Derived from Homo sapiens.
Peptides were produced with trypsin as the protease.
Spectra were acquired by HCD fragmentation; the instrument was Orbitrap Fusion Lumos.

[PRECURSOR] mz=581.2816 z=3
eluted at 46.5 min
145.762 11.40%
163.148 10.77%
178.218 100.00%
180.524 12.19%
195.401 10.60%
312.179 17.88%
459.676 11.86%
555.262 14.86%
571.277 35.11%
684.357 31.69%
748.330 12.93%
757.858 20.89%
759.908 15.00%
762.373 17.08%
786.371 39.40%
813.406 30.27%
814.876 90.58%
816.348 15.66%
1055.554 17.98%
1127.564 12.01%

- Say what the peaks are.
  312.18: y2
571.28: y4
684.36: y5
813.41: y6
1055.55: y7
757.86: y12 2+
786.37: y13 2+
814.88: y14 2+

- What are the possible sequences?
  LGGGSEDAK[+114.0429]EIMQHR 0.99

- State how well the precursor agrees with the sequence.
  Calc. m/z 581.2811, error +0.9 ppm.

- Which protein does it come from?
  RAC-alpha serine/threonine-protein kinase (AKT1, P31749), residues 392 to 406.